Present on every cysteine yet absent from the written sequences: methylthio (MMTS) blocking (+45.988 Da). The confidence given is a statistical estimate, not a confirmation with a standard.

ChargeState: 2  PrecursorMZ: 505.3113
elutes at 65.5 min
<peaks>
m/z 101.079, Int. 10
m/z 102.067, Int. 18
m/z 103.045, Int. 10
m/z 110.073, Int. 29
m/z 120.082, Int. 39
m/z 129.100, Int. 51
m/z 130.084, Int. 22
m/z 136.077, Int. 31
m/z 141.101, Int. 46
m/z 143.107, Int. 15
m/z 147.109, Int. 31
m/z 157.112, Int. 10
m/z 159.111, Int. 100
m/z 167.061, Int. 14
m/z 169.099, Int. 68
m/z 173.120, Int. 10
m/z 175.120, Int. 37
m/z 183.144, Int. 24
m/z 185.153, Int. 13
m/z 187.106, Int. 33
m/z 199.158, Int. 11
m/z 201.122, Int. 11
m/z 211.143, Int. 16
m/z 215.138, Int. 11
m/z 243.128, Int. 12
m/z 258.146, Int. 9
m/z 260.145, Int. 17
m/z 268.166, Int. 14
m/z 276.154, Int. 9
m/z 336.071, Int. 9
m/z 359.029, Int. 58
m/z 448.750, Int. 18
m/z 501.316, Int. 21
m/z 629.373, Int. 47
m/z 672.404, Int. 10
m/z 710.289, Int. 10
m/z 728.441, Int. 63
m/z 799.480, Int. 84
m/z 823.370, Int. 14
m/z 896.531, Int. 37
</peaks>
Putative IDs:
1) IPAVQNLVR (99%)
Modifications: none; Precursor error: +0.0 ppm; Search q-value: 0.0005; Protein: Uncharacterized protein (KY290_009201, A0ABQ7WAK7); Residues: 394-402; Measured neutral mass: 1008.608 Da
Annotation: 175.120 -> y1 | 211.143 -> b2 | 268.166 -> internal PAV | 501.316 -> y4 | 629.373 -> y5 | 728.441 -> y6 | 799.480 -> y7 | 896.531 -> y8

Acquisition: Derived from Solanum tuberosum. The sample: material: tuber tissue. The peptides come from proteins digested with trypsin. Mass spectrometer used: Q Exactive.